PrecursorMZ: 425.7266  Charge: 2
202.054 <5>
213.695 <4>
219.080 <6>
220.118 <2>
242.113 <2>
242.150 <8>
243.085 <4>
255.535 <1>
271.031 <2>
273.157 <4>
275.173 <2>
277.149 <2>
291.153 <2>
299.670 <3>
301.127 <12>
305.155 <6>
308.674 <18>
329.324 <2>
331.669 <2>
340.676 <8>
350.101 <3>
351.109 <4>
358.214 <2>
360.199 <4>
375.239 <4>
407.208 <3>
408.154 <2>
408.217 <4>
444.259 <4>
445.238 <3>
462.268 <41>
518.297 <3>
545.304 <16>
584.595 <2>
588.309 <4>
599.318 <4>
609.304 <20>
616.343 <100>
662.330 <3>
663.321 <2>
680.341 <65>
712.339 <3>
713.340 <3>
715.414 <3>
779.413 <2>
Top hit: AVAM(ox)SK(lac)R (probable)
Modifications: oxidation on M4 and lactylation on K6
Monoisotopic mass: 849.4378 Da
Mass error: +1.0 ppm
Matched intensity: 80%
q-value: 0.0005
Protein match: RNA-binding protein 14 (RBM14, Q96PK6)
Residues: 595-601
Taxon: Homo sapiens
Residues the ladder does not order: K6-R7
Identified fragments:
int. AM(ox)	219.080
b3	242.150
y4-CH4SO²⁺	273.157
y4²⁺	305.155
y5-CH4SO²⁺	308.674
y5-H2O²⁺	331.669
y5²⁺	340.676
y2-NH3	358.214
y2	375.239
y3-H2O	444.259
y3-NH3	445.238
y3	462.268
y4-CH4SO	545.304
y4	609.304
y5-CH4SO	616.343
y5-H2O	662.330
y5-NH3	663.321
y5	680.341
y6-CH4SO	715.414
y6	779.413

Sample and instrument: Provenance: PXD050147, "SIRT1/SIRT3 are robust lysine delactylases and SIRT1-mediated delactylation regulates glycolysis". Material from Homo sapiens was analysed. Conditions of this sample: strain: HepG2; material: cells; health: hepatoblastoma; genotype: wild type; extract: lysine lactylation peptide enrichment (pan anti-Kla). The digest was prepared with trypsin. MS2 spectra: HCD, acquired on Q Exactive HF.